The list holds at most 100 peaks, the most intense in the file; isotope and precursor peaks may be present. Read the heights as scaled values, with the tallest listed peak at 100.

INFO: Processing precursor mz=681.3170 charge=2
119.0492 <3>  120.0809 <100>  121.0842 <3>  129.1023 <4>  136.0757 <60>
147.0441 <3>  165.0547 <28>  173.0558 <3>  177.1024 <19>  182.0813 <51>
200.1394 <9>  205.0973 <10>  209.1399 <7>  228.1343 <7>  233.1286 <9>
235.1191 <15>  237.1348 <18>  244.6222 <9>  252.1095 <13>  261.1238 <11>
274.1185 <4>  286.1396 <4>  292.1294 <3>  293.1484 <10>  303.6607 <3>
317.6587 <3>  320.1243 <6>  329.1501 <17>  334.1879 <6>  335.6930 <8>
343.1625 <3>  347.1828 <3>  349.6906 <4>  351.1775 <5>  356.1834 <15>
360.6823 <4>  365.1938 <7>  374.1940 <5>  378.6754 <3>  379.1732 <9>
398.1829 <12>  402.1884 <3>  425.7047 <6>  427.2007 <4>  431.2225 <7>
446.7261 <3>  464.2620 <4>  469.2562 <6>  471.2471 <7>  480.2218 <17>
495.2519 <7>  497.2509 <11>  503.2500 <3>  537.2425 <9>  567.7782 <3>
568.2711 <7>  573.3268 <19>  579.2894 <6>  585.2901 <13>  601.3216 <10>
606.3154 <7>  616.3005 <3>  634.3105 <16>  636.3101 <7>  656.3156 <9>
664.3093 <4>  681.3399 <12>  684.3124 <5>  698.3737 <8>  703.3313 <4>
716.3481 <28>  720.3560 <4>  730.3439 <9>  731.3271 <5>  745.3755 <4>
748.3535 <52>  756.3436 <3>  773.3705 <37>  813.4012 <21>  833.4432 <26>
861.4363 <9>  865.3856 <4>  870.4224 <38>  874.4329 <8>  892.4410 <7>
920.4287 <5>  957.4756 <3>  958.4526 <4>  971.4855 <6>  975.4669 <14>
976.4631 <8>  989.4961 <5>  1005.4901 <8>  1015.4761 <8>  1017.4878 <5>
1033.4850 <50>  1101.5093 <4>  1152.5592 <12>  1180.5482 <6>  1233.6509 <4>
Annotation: 182.08 y1, 329.15 y2, 865.39 y7, 1101.51 y9, 261.12 b2, 398.18 b3, 497.25 b4, 634.31 b5, 317.66 b5++, 748.35 b6, 861.44 b7, 431.22 b7++, 1033.49 b9, 1180.55 b10, 616.30 b5-H2O, 730.34 b6-H2O, 731.33 b6-NH3, 958.45 b8-H2O, 480.22 b8-NH3++, 1015.48 b9-H2O, 233.13 a2, 469.26 a4, 606.32 a5, 720.36 a6, 833.44 a7, 1005.49 a9, 1152.56 a10, 173.06 int. DG, 177.10 int. GF-CO, 200.14 int. NI-CO, 205.10 int. GF, 209.14 int. HV-CO, 228.13 int. NI, 235.12 int. PH, 237.13 int. HV, 252.11 int. HN, 286.14 int. IDG, 320.12 int. DGF, 334.19 int. PHV, 343.16 int. NID, 351.18 int. VHN, 365.19 int. HNI, 374.19 int. HVH, 464.26 int. VHNI, 471.25 int. PHVH, 585.29 int. PHVHN, 698.37 int. PHVHNI, 120.08 imm(F), 136.08 imm(Y), 121.08 imm(F) isotope
Call: YPHVHNIDGFY, probability 0.99
Chemical formula: C65H84N16O17 | Calculated monoisotopic mass: 1360.6200 Da | Share of listed intensity explained: 62% | Bonds covered: 8 of 10 | From protein: 26S rRNA (cytosine-C(5))-methyltransferase nsun-1 (nsun-1, Q9TYV5) | Location: 492-502 | Residues the ladder does not order: Y1-P2, D8-G9

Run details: The sample comes from Caenorhabditis elegans. The sample: strain: syp-4::ha(ie29); gfp::cosa-1(meIs8); genotype: HA-tagged SYP-4, GFP-tagged COSA-1; material: meiotic nuclei from germline; time: young adult (48 hours after L1); medium: peptone-enriched nematode growth medium with E. coli OP50; treatment: bait: anti-HA antibody (SYP-4::HA); extract: anti-HA immunoprecipitation, in-gel digestion. Digestion enzyme: chymotrypsin.